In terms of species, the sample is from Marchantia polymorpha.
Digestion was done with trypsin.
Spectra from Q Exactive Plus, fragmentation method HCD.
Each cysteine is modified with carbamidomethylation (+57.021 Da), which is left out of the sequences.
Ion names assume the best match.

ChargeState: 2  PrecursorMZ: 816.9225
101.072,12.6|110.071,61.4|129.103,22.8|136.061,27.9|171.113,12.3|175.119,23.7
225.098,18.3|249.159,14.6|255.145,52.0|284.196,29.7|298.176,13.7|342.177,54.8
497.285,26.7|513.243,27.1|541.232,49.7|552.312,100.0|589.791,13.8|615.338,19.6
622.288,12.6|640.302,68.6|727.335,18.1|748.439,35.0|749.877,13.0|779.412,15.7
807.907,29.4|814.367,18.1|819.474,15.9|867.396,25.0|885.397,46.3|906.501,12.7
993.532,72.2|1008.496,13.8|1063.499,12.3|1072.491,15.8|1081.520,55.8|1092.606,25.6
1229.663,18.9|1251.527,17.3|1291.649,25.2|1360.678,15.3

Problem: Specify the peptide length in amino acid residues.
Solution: The peptide has 16 residues.

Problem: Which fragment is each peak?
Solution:
- Imm-Q, 101.072
- Imm-H, 110.071
- int SH, 225.098
- y2, 255.145
- int PIS, 298.176
- y3, 342.177
- a5, 513.243
- b5, 541.232
- y5, 552.312
- b12^2, 589.791
- y12^2, 615.338
- b6-18, 622.288
- b6, 640.302
- b7, 727.335
- y7, 748.439
- b15-17^2, 749.877
- prec-18^2, 807.907
- b8, 814.367
- y8, 819.474
- b9-18, 867.396
- b9, 885.397
- y9, 906.501
- y10, 993.532
- b11-18, 1063.499
- b11, 1081.520
- y11, 1092.606
- y12, 1229.663
- b13, 1291.649
- b14-18, 1360.678

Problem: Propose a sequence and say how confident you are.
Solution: STSQHVSSAPVPISHV
Assignment confidence: 0.99

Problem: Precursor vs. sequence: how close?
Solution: Theory gives m/z 816.9206; the error is then +2.3 ppm.

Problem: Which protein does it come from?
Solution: Cationic amino acid transporter C-terminal domain-containing protein (MARPO_0083s0078, A0A2R6WJT5), residues 669 to 684.

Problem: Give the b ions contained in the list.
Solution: b5, b6, b7, b8, b9, b11, b12 and b13.